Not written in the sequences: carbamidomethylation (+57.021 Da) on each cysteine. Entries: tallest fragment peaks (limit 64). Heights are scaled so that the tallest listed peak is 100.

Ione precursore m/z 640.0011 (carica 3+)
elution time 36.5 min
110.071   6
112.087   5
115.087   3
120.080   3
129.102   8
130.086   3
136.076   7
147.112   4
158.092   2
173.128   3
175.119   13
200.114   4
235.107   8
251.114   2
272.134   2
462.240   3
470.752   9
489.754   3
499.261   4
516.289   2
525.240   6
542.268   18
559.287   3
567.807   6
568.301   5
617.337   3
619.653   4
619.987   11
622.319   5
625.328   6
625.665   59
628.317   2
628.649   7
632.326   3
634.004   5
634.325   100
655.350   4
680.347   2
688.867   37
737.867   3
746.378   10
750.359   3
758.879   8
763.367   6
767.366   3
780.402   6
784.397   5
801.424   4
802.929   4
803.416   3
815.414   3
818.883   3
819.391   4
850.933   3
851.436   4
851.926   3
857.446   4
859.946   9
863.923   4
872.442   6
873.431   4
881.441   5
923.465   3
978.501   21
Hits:
  (+43.01)-RNLDIERPTYTNLNR: 80%
  another sequence or form: 20%
Neutral mass: 1916.981 Da
Annotated peaks:
- y1, 175.119
- y4, 516.289
- y5, 617.337
- y6, 780.402
- y7, 881.441
- y8, 978.501
- y8++, 489.754
- y9++, 567.807
- y10++, 632.326
- y11++, 688.867
- y12++, 746.378
- y13++, 802.929
- y14++, 859.946
- b1, 200.114
- b4, 542.268
- b5, 655.350
- b6, 784.397
- b7++, 470.752
- b12++, 758.879
- b13++, 815.414
- b14++, 872.442
- y1-NH3, 158.092
- y2-NH3, 272.134
- y4-NH3, 499.261
- y6-NH3, 763.367
- y9-NH3++, 559.287
- y12-NH3++, 737.867
- y14-H2O++, 850.933
- y14-NH3++, 851.436
- b4-NH3, 525.240
- b6-NH3, 767.366
- b7-NH3, 923.465
- b7-NH3++, 462.240
- b12-NH3++, 750.359
- b14-NH3++, 863.923
- precursor-H2O+++, 634.004
- precursor-NH3+++, 634.325
- imm(R-NH3), 112.087
- imm(Y), 136.076

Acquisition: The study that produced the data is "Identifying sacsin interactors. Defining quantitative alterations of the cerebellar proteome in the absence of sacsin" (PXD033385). The study's record names Homo sapiens and Mus musculus. Conditions of this sample: strain: C57BL/6; material: cerebellum; genotype: wild type; extract: whole tissue lysate (8 M urea); method: Orbitrap Exploris 480. Digested with trypsin. Fragmented using HCD.